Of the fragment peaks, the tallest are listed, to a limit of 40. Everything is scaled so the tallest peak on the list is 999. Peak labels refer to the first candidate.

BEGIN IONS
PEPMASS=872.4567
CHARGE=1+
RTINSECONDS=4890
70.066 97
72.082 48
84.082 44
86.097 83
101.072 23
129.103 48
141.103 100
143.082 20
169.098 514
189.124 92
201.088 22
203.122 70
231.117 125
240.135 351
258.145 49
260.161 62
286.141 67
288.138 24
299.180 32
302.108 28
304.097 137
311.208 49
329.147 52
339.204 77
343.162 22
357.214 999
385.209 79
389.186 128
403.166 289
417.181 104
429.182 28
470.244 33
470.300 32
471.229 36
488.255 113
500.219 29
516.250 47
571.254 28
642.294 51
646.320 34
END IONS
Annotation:
* 189.124 = y2
* 260.161 = y3
* 357.214 = y4
* 470.300 = y5
* 231.117 = b2
* 288.138 = b3
* 403.166 = b4
* 516.250 = b5
* 339.204 = y4-H2O
* 203.122 = a2
* 488.255 = a5
* 141.103 = int(PA-CO)
* 143.082 = int(AA)
* 169.098 = int(PA)
* 240.135 = int(PAA)
* 286.141 = int(GDI)
* 304.097 = int(MGD)
* 417.181 = int(MGDI)
* 70.066 = imm(P)
* 72.082 = imm(V)
* 86.097 = imm(L/I)
Likeliest peptide: VMGDIPAAV (high)
PTMs: none
Molecular formula: C38H65N9O12S
Error: +2.4 ppm
Share of listed intensity explained: 81%
Bonds covered: 6 of 8
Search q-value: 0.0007
From protein: Nuclear autoantigenic sperm protein (NASP, P49321)
Residues: 55-63
Species: Homo sapiens
Stretches of unproven order: V1-M2, A8-V9

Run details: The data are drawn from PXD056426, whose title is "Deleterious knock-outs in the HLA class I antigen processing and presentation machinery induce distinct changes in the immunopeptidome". The sample material stems from Homo sapiens. Sample details: strain: HAP1; material: cultured cells; extract: HLA class I immunopeptides (W6/32 immunoprecipitation). No protease digestion was performed before the peptides were measured. Measured on Q Exactive HF (HCD).